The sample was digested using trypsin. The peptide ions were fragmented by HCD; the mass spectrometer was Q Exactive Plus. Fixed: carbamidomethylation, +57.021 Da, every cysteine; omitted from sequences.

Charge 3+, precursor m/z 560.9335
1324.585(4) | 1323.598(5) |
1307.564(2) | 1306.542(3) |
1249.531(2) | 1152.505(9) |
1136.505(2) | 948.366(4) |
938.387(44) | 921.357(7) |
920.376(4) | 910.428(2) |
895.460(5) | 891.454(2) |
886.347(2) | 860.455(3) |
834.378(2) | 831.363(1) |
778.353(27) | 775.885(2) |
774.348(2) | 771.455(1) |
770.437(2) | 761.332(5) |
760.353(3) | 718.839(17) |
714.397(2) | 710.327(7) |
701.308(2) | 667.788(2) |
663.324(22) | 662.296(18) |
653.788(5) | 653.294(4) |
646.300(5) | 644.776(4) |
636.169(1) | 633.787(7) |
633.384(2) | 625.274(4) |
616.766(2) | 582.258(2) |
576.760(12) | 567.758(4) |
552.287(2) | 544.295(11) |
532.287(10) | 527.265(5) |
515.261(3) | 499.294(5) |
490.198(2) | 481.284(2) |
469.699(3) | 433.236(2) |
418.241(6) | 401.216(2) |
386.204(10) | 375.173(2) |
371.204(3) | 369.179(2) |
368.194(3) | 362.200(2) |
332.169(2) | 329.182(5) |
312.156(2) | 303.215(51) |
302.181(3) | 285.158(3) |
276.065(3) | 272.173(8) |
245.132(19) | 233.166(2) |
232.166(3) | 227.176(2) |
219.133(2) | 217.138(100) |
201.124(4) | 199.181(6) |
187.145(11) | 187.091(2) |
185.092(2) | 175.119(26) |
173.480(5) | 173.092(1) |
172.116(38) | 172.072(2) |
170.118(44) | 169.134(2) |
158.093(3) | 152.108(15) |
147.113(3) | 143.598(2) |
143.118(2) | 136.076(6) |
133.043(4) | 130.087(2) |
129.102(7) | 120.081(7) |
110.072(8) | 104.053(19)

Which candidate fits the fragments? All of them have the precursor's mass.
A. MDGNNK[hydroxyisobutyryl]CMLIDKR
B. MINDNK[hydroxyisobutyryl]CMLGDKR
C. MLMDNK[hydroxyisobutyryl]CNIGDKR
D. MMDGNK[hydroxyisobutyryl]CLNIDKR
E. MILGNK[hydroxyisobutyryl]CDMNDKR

Candidate E.

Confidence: 0.90
Fragment ions:
ion	m/z
y1 +R	175.119
y2 +K	303.215
y2 2+	152.108
y3 +D	418.241
y4 +N	532.287
y5 +M	663.324
y5 2+	332.169
y6 +D	778.353
y7 +C	938.387
y7 2+	469.699
y8 +K[hydroxyisobutyryl]	1152.505
y8 2+	576.760
y9 2+ +N	633.787
y10 +G	1323.598
y10 2+	662.296
y11 2+ +L	718.839
b2 +MI	245.132
y1-NH3	158.093
y2-NH3 2+	143.598
y3-NH3	401.216
y4-NH3	515.261
y5-NH3	646.300
y6-H2O	760.353
y6-NH3	761.332
y7-H2O	920.376
y7-NH3	921.357
y8-H2O 2+	567.758
y9-NH3	1249.531
y9-NH3 2+	625.274
y10-NH3	1306.542
y10-H2O 2+	653.294
y10-NH3 2+	653.788
y11-NH3 2+	710.327
a2	217.138
internal-GN	172.072
internal-IL-CO	199.181
internal-IL	227.176
internal-CD	276.065
internal-LGN	285.158
internal-NK[hydroxyisobutyryl]	329.182
internal-K[hydroxyisobutyryl]C	375.173
internal-GNK[hydroxyisobutyryl]	386.204
internal-K[hydroxyisobutyryl]CD	490.198
immonium M	104.053
immonium C(cam)	133.043